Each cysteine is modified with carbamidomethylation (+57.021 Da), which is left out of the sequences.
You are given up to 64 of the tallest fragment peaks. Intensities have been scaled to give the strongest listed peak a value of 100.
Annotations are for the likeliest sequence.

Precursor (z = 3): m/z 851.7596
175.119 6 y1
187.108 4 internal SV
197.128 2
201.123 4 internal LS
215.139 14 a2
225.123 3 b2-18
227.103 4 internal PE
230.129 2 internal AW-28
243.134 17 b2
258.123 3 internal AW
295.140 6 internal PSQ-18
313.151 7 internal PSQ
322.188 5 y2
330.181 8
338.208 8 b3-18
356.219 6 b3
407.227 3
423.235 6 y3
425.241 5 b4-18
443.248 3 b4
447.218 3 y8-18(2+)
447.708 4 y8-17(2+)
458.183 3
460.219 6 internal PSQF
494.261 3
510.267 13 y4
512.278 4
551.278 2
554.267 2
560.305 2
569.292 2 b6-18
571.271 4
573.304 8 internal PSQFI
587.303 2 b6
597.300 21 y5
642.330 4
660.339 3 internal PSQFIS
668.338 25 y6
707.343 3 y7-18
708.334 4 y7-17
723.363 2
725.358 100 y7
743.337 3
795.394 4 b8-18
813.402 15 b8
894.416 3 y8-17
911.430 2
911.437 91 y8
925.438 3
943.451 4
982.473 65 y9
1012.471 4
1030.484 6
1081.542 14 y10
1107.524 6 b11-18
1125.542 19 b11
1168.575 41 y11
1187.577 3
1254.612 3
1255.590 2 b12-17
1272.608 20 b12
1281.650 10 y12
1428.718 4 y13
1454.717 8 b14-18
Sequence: EILSSGPEPSQFISVAWGASSTFR 0.99
Calculated monoisotopic mass: 2552.2547 Da | Cleavages seen: 18 of 23 | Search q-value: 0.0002 | Protein: Catalase-peroxidase (katG, A0A2J8CR15) | Neutral mass: 2552.257 Da | Residues whose order the peaks leave open: E1-I2, S5-G6, P7-E8, P9-Q11

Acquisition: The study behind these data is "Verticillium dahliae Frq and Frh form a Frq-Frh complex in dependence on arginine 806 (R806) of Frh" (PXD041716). Organism of origin: Verticillium dahliae JR2. Experimental condition: strain: JR2; material: mycelium; medium: simulated xylem medium; time: 2 days; extract: GFP pull-down eluate. The proteins underwent trypsin digestion. MS used: Q Exactive HF. Charge deconvolution was applied to those fragments whose charge was readable.